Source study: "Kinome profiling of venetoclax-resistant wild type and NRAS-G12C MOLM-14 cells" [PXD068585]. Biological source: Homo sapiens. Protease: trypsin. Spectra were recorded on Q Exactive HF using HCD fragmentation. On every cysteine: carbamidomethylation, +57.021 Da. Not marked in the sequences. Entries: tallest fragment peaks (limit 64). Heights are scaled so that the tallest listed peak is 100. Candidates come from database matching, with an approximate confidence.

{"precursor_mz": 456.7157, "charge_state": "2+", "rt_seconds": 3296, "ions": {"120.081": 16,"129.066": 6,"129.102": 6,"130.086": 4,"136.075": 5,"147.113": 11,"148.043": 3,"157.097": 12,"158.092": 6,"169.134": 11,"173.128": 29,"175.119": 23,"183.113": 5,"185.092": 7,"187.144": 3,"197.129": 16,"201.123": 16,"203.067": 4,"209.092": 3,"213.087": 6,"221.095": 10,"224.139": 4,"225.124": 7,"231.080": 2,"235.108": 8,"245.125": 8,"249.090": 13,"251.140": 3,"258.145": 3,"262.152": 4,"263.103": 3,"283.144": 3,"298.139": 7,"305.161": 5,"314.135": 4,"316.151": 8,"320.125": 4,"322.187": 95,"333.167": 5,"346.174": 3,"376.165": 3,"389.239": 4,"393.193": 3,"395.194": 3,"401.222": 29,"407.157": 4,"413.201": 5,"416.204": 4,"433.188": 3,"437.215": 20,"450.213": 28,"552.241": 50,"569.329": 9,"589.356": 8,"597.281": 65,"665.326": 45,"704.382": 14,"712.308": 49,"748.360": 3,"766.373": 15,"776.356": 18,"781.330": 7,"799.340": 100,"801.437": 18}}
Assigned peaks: y1 175.119; y2 262.152; y3 393.193; y4 450.213; y5 597.281; y6 712.308; y7 799.340; b2 201.123; b3 316.151; y1-NH3 158.092; y2-NH3 245.125; y3-NH3 376.165; y4-NH3 433.188; y7-H2O 781.330; b2-H2O 183.113; b3-H2O 298.139; a2 173.128; internal SD 203.067; internal DF-CO 235.108; internal DF 263.103; internal DFG 320.125; internal SDFG 407.157; imm F 120.081
Potential peptides:
#1 ISDFGMSR - 99%
Mods: none
Theoretical neutral mass: 911.4171 Da
Mass error: -0.3 ppm
Bonds covered: 7 of 7
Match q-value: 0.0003
Order not shown by the fragments: none